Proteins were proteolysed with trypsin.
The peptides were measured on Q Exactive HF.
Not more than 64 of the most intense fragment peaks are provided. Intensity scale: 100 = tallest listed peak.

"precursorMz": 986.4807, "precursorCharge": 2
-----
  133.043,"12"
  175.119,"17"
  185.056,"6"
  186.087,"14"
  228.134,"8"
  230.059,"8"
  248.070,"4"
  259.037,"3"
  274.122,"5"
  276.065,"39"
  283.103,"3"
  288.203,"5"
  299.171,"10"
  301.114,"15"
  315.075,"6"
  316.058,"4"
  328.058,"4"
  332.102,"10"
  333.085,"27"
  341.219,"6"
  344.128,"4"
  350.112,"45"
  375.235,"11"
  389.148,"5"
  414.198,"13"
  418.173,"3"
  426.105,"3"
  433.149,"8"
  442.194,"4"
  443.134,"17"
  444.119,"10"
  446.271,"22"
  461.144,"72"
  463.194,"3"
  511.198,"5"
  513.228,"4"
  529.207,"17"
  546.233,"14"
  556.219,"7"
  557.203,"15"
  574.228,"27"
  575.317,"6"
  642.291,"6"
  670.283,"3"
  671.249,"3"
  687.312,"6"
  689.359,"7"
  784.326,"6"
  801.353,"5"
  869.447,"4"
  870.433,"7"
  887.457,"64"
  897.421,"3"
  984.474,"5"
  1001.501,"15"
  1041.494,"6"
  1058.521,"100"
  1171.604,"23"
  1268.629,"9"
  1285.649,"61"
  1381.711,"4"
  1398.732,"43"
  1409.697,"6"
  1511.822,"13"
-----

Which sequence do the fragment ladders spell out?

Since the precursor at m/z 986.4807 has charge 2+, its neutral mass is 1970.947 Da.

y ladder as read from the C-terminus, with water plus a proton (19.018) as the base:
y1 175.119: +156.101 = R
y2 288.203: +113.084 = L/I
y3 375.235: +87.032 = S
y4 446.271: +71.036 = A
y5 575.317: +129.046 = E
y6 689.359: +114.042 = N
y8 887.457: +198.098 = a gap that may be P + T (this step gives no order)
y9 1001.501: +114.044 = N
y10 1058.521: +57.020 = G
y11 1171.604: +113.083 = L/I
y12 1285.649: +114.045 = N
y13 1398.732: +113.083 = L/I
y14 1511.822: +113.090 = L/I
Delta mass, final y ion to intact peptide (MH+): 460.13 = residues not identified by this step

b fragments, read from the N-terminus, starting with one proton (1.007):
b2 276.065: +275.058 = a gap that may be C(+57.02) + D (this step gives no order)
b3 333.085: +57.020 = G
b4 461.144: +128.059 = Q
b5 574.228: +113.084 = L/I
b6 687.312: +113.084 = L/I
b7 801.353: +114.041 = N

Reading, N- to C-terminus: (275.058 Da)GQLLNLGN(198.098 Da)NEASLR (unresolved stretches are given as masses). Mass does not tell L from I, so L stands for either.

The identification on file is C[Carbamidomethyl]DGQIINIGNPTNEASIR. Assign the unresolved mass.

- C[Carbamidomethyl]D: calculated 275.058, observed 275.058
- PT: calculated 198.100, observed 198.098
Its calculated mass is 1970.948 Da, and the precursor gives 1970.947.

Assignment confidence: 99%
Ion assignments: 1058.521 (y10) | 461.144 (b4) | 887.457 (y8) | 1285.649 (y12) | 1398.732 (y13) | 276.065 (b2) | 333.085 (b3) | 574.228 (b5) | 1171.604 (y11) | 446.271 (y4) | 443.134 (b4-H2O) | 175.119 (y1) | 301.114 (DGQ internal) | 1001.501 (y9) | 557.203 (b5-NH3) | 186.087 (GQ internal) | 546.233 (a5) | 1511.822 (y14) | 414.198 (DGQI internal) | 133.043 (a1) | 375.235 (y3) | 444.119 (b4-NH3) | 299.171 (GQI internal) | 1268.629 (y12-NH3) | 433.149 (a4) | 228.134 (IN internal) | 870.433 (y8-NH3) | 556.219 (b5-H2O) | 689.359 (y6) | 687.312 (b6) | 784.326 (b7-NH3) | 315.075 (b3-H2O) | 341.219 (IIN internal) | 575.317 (y5) | 1041.494 (y10-NH3) | 801.353 (b7) | 984.474 (y9-NH3) | 288.203 (y2) | 442.194 (PTNE internal) | 869.447 (y8-H2O) | 1381.711 (y13-NH3) | 248.070 (a2) | 513.228 (PTNEA internal) | 897.421 (b8-NH3) | 670.283 (b6-NH3)